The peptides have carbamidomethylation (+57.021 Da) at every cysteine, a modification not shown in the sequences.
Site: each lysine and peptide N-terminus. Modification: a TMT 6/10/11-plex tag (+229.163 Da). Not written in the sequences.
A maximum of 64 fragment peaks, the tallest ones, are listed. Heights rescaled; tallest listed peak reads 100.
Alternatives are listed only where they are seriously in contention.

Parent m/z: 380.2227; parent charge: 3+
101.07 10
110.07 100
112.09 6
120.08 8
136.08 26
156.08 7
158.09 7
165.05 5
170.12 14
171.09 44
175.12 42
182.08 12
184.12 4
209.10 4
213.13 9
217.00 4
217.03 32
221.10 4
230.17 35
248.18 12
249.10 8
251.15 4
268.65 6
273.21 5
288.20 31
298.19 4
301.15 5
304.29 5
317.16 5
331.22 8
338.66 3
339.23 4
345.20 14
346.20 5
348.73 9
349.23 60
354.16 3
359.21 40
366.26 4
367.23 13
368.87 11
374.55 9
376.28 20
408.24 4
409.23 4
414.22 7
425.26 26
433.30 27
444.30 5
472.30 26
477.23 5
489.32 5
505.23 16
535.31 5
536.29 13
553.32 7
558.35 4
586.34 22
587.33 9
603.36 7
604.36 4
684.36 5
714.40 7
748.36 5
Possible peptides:
1. ELNQHLR, probability 0.50
2. EINQHIR, probability 0.50
Neutral mass: 1137.646 Da
Fragment assignments under the best match: 101.07 (immonium Q) | 110.07 (immonium H) | 112.09 (immonium R-NH3) | 158.09 (y1-NH3) | 175.12 (y1) | 213.13 (y3(2+)) | 230.17 (intact tag) | 251.15 (int. HL) | 268.65 (y4-NH3(2+)) | 288.20 (y2) | 331.22 (a1) | 359.21 (b1) | 374.55 (precursor-NH3(3+)) | 408.24 (y3-NH3) | 425.26 (y3) | 444.30 (a2) | 472.30 (b2) | 535.31 (y4-H2O) | 536.29 (y4-NH3) | 553.32 (y4) | 558.35 (a3) | 586.34 (b3) | 714.40 (b4)

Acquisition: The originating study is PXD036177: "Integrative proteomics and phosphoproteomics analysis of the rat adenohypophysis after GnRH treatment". Organism: Rattus norvegicus. Proteins were subjected to digestion with trypsin. The spectra come from Q Exactive HF, and fragmentation was by HCD.